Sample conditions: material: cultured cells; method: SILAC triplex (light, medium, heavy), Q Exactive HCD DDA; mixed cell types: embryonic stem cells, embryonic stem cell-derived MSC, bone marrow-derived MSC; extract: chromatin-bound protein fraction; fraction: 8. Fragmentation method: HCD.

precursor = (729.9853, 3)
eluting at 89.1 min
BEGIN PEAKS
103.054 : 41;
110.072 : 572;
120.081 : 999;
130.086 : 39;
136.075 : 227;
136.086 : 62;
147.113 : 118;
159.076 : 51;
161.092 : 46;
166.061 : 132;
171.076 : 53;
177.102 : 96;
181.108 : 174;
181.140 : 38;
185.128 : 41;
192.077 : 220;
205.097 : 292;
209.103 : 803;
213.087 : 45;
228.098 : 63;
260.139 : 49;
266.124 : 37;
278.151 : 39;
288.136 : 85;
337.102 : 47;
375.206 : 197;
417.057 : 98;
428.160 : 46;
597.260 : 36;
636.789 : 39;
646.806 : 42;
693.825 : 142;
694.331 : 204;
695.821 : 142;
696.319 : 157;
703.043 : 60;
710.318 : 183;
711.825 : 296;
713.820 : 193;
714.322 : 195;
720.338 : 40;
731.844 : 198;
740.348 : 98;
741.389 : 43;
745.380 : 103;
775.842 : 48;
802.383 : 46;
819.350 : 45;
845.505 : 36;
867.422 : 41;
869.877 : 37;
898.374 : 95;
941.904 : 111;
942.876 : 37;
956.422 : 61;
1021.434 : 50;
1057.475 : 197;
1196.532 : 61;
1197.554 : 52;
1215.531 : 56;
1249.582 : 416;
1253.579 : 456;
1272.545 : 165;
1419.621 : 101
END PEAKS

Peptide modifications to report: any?
No, none to report.

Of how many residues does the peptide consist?
21 residues in total.

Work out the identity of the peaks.
147.113 y1 +K
278.151 y2 +M
375.206 y3 +P
740.348 y6 +NHN
956.422 y8 +TD
1057.475 y9 +T
1215.531 y11 +SA
1272.545 y12 +G
636.789 y12 2+
1419.621 y13 +F
710.318 y13 2+
775.842 y14 2+ +M
819.350 y15 2+ +S
869.877 y16 2+ +T
898.374 y17 2+ +G
941.904 y18 2+ +S
205.097 b2 +FG
1021.434 b20 2+
130.086 y1-NH3
1197.554 y11-H2O
288.136 b3-H2O
177.102 a2
159.076 int GT
110.072 imm(H)
120.081 imm(F)

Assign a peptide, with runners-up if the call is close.
FGTSGTSMFGSATTDNHNPMK, 99%

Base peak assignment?
Ion: imm(F). m/z: 120.081. Corresponds to the immonium ion of phenylalanine.

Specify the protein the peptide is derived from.
mRNA export factor RAE1 (RAE1, P78406), residues 10 to 30.

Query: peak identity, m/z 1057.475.
mz=1057.475; ion=y9; description=the last 9 residues (TTDNHNPMK), charge 1+

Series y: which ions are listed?
y1, y2, y3, y6, y8, y9, y11, y12, y13, y14, y15, y16, y17 and y18.